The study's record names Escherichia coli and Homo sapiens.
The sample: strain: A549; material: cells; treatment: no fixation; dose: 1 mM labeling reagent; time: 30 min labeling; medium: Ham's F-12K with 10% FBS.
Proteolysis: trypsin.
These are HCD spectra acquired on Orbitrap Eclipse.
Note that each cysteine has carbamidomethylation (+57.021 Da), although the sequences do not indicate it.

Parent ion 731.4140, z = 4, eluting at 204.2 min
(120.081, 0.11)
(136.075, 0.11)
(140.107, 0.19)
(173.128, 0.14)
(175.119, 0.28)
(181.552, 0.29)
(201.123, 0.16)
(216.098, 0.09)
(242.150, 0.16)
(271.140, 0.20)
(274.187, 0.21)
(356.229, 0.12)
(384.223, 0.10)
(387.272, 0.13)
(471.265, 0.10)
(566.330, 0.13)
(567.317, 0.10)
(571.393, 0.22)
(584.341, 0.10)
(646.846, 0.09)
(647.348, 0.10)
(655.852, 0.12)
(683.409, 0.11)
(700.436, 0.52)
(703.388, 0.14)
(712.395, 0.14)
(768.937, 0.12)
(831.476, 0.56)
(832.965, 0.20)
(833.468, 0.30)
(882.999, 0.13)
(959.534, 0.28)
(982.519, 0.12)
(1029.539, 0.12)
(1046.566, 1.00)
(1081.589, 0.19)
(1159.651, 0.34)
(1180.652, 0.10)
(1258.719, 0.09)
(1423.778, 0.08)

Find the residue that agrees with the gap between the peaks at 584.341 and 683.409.
Measured gap 99.068 versus residue mass 99.068: a match to valine (V).

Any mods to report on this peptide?
Yes. Modification(s): propionylation on K23.

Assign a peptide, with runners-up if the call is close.
VGNLTVVGKEPESILQVLSQMEK(prop)IVR, good

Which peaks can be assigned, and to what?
{"int(TV-CO)": 173.128, "y1": 175.119, "int(TV)": 201.123, "int(SQ)": 216.098, "int(LQ)": 242.150, "b3": 271.140, "y2": 274.187, "a4": 356.229, "b4": 384.223, "y3": 387.272, "y7-H2O^2": 471.265, "b6-H2O": 566.330, "b6-NH3": 567.317, "y4": 571.393, "b6": 584.341, "b13-H2O^2": 646.846, "b13-H2O^2+i": 647.348, "b13^2": 655.852, "b7": 683.409, "y5": 700.436, "b14-H2O^2": 703.388, "b14^2": 712.395, "b15^2": 768.937, "y6": 831.476, "b16^2": 832.965, "b16^2+i": 833.468, "y7": 959.534, "y8-NH3": 1029.539, "y8": 1046.566, "y9": 1159.651, "y10": 1258.719, "b14": 1423.778}

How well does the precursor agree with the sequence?
Computed m/z 731.4138, giving +0.3 ppm error.

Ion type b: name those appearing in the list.
b3, b4, b6, b7, b13, b14, b15 and b16.

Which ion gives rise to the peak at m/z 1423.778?
You are looking at b14 at m/z 1423.778, which corresponds to the first 14 residues (VGNLTVVGKEPESI), charge 1+.